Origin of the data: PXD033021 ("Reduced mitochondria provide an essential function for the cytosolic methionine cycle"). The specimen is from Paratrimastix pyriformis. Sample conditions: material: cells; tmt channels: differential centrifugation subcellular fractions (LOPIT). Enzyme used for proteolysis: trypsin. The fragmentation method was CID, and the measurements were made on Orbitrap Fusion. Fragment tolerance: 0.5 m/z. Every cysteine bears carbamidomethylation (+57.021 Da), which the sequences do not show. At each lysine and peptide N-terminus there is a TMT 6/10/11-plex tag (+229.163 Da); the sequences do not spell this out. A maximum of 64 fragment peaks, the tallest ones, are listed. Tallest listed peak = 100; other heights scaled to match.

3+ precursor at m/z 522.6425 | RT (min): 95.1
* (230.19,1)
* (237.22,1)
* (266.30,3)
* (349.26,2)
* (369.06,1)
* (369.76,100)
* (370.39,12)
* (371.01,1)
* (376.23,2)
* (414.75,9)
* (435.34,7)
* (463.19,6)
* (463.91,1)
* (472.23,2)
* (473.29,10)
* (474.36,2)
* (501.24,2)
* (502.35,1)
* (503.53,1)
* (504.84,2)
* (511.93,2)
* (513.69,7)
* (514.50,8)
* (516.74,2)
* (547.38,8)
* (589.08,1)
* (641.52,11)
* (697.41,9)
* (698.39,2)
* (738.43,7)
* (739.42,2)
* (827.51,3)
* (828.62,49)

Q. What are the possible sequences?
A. EIPQMPPAPK
Estimated probability: 0.99

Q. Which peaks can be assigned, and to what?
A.
| m/z | ion |
|---|---|
| 349.26 | b4++ |
| 369.76 | y5++ |
| 414.75 | b5++ |
| 435.34 | y6++ |
| 463.19 | b6++ |
| 472.23 | b2 |
| 473.29 | y2 |
| 474.36 | y2 isotope |
| 547.38 | b8++ |
| 641.52 | y4 |
| 697.41 | b4 |
| 698.39 | b4 isotope |
| 738.43 | y5 |
| 739.42 | y5 isotope |